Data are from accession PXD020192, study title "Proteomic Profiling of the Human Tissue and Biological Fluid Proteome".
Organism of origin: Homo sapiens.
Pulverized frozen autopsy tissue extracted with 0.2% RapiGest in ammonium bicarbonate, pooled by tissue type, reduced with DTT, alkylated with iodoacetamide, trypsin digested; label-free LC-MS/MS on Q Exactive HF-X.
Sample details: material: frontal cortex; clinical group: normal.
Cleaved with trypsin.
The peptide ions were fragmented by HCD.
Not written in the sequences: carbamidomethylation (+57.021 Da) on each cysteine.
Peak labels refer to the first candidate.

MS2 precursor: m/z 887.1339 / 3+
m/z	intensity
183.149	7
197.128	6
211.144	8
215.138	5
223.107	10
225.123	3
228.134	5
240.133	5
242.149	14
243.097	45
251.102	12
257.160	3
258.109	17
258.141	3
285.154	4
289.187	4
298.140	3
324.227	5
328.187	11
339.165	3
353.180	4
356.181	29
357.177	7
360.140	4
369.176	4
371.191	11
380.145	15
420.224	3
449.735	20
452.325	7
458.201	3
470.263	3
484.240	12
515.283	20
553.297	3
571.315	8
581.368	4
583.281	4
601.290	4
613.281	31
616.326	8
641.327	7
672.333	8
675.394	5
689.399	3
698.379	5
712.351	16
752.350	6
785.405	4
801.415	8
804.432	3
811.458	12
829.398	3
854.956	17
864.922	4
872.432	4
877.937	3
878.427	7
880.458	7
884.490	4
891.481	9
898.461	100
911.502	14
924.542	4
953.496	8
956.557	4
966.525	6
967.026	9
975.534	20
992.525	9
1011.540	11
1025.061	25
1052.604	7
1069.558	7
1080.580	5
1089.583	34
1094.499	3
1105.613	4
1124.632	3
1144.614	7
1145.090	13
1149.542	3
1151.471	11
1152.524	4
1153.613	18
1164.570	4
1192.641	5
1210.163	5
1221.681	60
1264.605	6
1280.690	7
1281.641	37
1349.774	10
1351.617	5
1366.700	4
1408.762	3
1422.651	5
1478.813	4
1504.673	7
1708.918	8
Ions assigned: y3 at 420.224, y4 at 583.281, y7 at 878.427, y9 at 1094.499, y11 at 1264.605, y12 at 1351.617, y13 at 1422.651, b9 at 956.557, b18++ at 891.481, y22-H2O++ at 1164.570, b9-NH3++ at 470.263, b14-H2O++ at 689.399, b19-NH3++ at 911.502
Best match: KKGPLVFGEPIAASLGTDGTHYWSK
Match confidence: 90%
Elemental formula: C123H187N31O35 | Calculated mass: 2658.3806 Da | Matched intensity: 7% | Backbone bonds with an ion: 8 of 24 | From protein: Dihydropyrimidinase-related protein 1 (CRMP1, Q14194) | Location: 269-293 | Organism: Homo sapiens | Neutral mass: 2658.380 Da